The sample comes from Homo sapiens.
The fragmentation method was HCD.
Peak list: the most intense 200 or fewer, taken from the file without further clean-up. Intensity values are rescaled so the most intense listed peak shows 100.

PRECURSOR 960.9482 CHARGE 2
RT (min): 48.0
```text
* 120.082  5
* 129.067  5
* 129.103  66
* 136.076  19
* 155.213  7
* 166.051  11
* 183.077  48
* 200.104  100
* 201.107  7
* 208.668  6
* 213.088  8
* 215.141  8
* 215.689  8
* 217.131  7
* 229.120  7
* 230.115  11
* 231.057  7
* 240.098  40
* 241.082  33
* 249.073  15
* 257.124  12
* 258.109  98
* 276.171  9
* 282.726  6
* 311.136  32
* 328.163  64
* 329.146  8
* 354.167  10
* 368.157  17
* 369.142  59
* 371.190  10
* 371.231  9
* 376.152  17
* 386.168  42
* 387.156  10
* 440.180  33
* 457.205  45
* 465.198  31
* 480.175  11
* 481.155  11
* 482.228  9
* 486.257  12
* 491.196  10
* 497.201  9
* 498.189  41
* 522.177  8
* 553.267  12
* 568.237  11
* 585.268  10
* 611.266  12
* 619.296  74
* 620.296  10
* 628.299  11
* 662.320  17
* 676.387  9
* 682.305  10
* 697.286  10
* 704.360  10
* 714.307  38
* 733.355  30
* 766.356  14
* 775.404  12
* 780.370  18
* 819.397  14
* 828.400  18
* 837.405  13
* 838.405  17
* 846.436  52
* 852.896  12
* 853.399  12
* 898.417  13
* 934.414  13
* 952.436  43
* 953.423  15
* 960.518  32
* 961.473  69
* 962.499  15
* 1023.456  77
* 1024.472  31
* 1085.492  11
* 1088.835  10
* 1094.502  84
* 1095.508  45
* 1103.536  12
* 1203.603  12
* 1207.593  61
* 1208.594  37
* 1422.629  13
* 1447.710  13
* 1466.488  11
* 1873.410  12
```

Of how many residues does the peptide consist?
It has 17 residues.

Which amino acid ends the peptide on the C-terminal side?
Residue: aspartate (D).

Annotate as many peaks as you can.
y2 +DD (249.073) | y4 +EL (491.196) | y5 +K (619.296) | y6 +F (766.356) | y7 +A (837.405) | y8 +D (952.436) | y9 +A (1023.456) | y10 +A (1094.502) | y11 +L (1207.593) | b2 +AQ (200.104) | b3 +Q (328.163) | b4 +E (457.205) | b5 +Q (585.268) | b6 +E (714.307) | b8 +LA (898.417) | b14++ (780.370) | y2-H2O (231.057) | y7-H2O (819.397) | y8-H2O (934.414) | y15-NH3++ (852.896) | b2-NH3 (183.077) | b3-NH3 (311.136) | b4-NH3 (440.180) | b5-NH3 (568.237) | b6-NH3 (697.286) | b15-NH3++ (828.400) | internal LD (229.120) | internal QE-CO (230.115) | internal QE-H2O (240.098) | internal QQ (257.124) | internal QE (258.109) | internal FK (276.171) | internal AADA (329.146) | internal QQE-H2O (368.157) | internal QEL (371.190) | internal KEL (371.231) | internal QQE (386.168) | internal KELD (486.257) | F immonium (120.082) | b2 13C (201.107) | y5 13C (620.296) | y15-NH3++ 13C (853.399) | y10 13C (1095.508) | y11 13C (1208.594)

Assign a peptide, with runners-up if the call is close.
AQQEQELAADAFKELDD (0.99)